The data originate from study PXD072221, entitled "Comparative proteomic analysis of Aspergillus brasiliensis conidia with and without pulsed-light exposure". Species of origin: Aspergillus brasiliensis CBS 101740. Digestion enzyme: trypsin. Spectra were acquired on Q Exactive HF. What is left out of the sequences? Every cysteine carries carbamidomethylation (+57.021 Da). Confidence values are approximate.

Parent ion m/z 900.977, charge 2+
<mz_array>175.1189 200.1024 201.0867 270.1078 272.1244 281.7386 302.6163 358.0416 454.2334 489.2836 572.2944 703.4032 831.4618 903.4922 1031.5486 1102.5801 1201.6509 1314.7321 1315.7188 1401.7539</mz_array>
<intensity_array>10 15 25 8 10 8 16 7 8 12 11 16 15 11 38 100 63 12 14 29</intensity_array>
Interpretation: AEAQSLVAEAQLTNVTR
How sure: 0.99
Could also be: none
Formula: C75H129N23O28
Explained intensity: 81%
Bonds covered: 11 of 16
Protein: Sphingolipid long chain base-responsive protein LSP1 (ASPBRDRAFT_25232, A0A1L9V0Y8)
Species: Aspergillus brasiliensis
Residues whose order the peaks leave open: A1-E2, E9-A10, L12-T13, N14-T16
Peaks accounted for: 175.1189: y1; 200.1024: AQ internal; 201.0867: b2; 272.1244: b3; 489.2836: y4; 703.4032: y6; 831.4618: y7; 1031.5486: y9; 1102.5801: y10; 1201.6509: y11; 1314.7321: y12; 1401.7539: y13